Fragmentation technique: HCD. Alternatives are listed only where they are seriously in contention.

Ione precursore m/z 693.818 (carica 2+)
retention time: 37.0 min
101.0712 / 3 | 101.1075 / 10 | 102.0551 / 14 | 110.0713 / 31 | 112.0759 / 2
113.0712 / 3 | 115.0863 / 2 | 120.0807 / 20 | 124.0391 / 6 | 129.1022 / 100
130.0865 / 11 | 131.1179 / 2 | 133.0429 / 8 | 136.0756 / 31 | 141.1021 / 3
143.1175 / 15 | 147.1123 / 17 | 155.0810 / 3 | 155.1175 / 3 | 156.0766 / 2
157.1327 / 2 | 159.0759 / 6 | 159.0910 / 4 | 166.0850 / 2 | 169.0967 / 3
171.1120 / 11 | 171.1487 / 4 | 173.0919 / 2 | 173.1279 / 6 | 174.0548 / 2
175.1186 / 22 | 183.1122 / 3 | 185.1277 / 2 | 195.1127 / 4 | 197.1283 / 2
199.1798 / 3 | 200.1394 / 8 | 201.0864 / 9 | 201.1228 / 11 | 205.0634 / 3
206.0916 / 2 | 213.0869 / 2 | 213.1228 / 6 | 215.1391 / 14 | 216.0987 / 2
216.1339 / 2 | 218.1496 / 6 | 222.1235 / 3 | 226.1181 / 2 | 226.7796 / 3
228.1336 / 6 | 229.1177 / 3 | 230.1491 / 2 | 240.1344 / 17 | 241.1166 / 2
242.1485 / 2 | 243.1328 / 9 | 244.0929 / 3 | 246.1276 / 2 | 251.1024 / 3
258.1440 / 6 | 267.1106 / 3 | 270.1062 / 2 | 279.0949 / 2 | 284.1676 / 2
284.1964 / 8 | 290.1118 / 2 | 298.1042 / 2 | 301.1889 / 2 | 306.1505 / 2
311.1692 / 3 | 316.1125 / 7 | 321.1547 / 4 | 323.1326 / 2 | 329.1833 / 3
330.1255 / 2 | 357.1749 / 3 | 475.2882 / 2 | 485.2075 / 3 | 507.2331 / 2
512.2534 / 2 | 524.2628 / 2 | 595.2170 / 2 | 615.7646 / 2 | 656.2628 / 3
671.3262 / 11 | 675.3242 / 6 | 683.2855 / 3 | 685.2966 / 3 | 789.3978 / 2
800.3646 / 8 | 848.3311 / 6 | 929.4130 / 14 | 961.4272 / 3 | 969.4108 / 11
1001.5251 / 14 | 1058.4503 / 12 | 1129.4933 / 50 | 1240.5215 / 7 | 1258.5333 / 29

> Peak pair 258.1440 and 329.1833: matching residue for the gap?
A residue mass of 71.0371, that of alanine (A), matches the observed gap of 71.0393.

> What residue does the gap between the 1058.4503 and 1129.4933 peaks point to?
The residue mass of alanine (A) is 71.0371, which matches the gap of 71.0430.

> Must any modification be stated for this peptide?
No reportable modification.

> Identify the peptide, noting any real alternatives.
#1 KEAEEEFWYR (0.99)

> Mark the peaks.
| m/z | ion |
|---|---|
| 101.1075 | a1 |
| 102.0551 | imm E |
| 120.0807 | imm F |
| 136.0756 | imm Y |
| 159.0910 | imm W |
| 175.1186 | y1 |
| 230.1491 | a2 |
| 240.1344 | b2-H2O |
| 241.1166 | b2-NH3 |
| 258.1440 | b2 |
| 301.1889 | a3 |
| 311.1692 | b3-H2O |
| 321.1547 | y2-NH3 |
| 329.1833 | b3 |
| 507.2331 | y3-NH3 |
| 524.2628 | y3 |
| 671.3262 | y4 |
| 685.2966 | precursor-NH3^2+ |
| 800.3646 | y5 |
| 929.4130 | y6 |
| 1058.4503 | y7 |
| 1129.4933 | y8 |
| 1240.5215 | y9-H2O |
| 1258.5333 | y9 |

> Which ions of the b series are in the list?
b2 and b3.